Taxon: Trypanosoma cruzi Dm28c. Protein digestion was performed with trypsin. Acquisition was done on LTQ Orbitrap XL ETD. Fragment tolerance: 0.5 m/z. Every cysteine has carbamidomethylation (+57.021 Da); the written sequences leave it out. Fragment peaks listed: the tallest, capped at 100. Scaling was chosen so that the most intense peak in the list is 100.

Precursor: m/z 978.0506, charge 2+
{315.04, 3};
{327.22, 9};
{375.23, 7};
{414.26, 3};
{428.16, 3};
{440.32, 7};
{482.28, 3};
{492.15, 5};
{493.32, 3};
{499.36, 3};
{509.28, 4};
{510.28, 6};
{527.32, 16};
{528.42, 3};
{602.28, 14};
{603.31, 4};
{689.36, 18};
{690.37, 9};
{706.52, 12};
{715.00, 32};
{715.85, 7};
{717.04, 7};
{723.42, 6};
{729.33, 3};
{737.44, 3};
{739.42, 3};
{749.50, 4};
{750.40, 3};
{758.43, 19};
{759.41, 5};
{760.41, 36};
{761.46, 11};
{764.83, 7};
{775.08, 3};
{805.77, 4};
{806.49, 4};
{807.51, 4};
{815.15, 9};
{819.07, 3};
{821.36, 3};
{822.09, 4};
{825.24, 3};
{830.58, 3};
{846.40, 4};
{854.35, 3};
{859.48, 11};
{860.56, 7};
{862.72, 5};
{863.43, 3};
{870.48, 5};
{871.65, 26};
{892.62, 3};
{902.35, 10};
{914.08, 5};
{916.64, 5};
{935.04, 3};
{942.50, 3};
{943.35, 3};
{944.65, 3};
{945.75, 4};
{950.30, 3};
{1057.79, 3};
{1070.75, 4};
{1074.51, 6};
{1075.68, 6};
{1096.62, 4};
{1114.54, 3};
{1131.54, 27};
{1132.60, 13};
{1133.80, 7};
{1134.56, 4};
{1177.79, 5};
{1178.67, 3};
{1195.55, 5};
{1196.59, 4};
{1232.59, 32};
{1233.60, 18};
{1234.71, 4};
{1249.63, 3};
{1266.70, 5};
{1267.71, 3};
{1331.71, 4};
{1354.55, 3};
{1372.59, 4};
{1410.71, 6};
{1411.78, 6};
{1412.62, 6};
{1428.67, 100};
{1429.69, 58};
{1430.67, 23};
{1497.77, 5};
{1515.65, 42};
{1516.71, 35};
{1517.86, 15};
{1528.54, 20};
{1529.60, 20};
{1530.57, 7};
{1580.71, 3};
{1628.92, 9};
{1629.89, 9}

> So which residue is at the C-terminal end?
R = arginine.

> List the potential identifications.
NVLLSPVTGNTVASGGLSLR
P(correct): 99%

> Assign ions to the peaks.
y3: 375.23
y6: 602.28
y7: 689.36
y8: 760.41
y9: 859.48
y11: 1074.51
y12: 1131.54
y13: 1232.59
y14: 1331.71
y15: 1428.67
y15^2: 715.00
y16: 1515.65
y16^2: 758.43
y17: 1628.92
y17^2: 815.15
y18^2: 871.65
b3: 327.22
b4: 440.32
b5: 527.32
b7: 723.42
b11: 1096.62
b12: 1195.55
b13: 1266.70
y10-H2O: 942.50
y12-NH3: 1114.54
y16-H2O: 1497.77
b5-H2O: 509.28
b5-NH3: 510.28
b8-H2O: 806.49
b8-NH3: 807.51
b9-H2O: 863.43
b13-NH3: 1249.63
a5: 499.36
b5 M+1: 528.42
y6 M+1: 603.31
y7 M+1: 690.37
y8 M+1: 761.46
y9 M+1: 860.56
y12 M+1: 1132.60
b12 M+1: 1196.59
y13 M+1: 1233.60
b13 M+1: 1267.71
y15 M+1: 1429.69
y16 M+1: 1516.71
y17 M+1: 1629.89

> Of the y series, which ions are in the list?
y3, y6, y7, y8, y9, y11, y12, y13, y14, y15, y16, y17 and y18.

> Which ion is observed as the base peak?
The peak at m/z 1428.67 is assigned to y15, which represents the last 15 residues (PVTGNTVASGGLSLR), charge 1+.